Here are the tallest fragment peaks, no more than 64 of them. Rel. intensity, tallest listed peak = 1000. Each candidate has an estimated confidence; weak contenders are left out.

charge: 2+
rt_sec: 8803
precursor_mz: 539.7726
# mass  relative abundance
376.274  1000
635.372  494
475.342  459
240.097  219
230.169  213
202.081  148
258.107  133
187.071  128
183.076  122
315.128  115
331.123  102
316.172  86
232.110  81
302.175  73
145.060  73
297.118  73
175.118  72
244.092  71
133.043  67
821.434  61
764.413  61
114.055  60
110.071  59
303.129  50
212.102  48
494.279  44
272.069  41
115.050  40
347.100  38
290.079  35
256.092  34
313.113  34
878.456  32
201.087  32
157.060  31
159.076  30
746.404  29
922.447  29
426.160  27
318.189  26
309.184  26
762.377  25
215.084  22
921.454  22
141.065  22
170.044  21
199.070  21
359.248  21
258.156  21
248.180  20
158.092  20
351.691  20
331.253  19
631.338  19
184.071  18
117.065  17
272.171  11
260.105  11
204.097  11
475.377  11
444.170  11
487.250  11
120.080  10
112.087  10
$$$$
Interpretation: (+42.01)-ASGGEC(+57.02)VK(+229.16)
Reliability: 0.99
Mods: acetylation on the N-terminus, carbamidomethylation on C6 and a TMT 6/10/11-plex tag on K8
Chemical formula: C41[13C]4H76N11[15N]O16S
Monoisotopic mass: 1077.5328 Da
Cleavages seen: 7 of 7
Observed mass: 1077.531 Da
Residues the ladder does not order: none
Ions assigned: y1+ = 376.274, y2+ = 475.342, y3+ = 635.372, y4+ = 764.413, y5+ = 821.434, y6+ = 878.456, b1+ = 114.055, b2+ = 201.087, b3+ = 258.107, b4+ = 315.128, b5+ = 444.170, y1-NH3+ = 359.248, y4-H2O+ = 746.404, b2-H2O+ = 183.076, b3-H2O+ = 240.097, b4-H2O+ = 297.118, b5-H2O+ = 426.160, internal GG = 115.050, internal SG-CO = 117.065, internal SG = 145.060, internal GE-CO = 159.076, internal SGG-H2O = 184.071, internal GE = 187.071, internal SGG = 202.081, internal C(+57.02)V-CO = 232.110, internal GGE = 244.092, internal C(+57.02)V = 260.105, internal EC(+57.02)-H2O = 272.069, internal EC(+57.02) = 290.079, internal SGGE = 331.123, internal GEC(+57.02) = 347.100, imm. C(cam) = 133.043, cleaved tag = 230.169

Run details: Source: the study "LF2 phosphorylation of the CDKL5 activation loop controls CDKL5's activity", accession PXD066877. The sample was obtained from Chlamydomonas reinhardtii. Sample details: method: TMT 6-plex, Q Exactive Plus. Digestion: trypsin. Fragment ions were generated by HCD.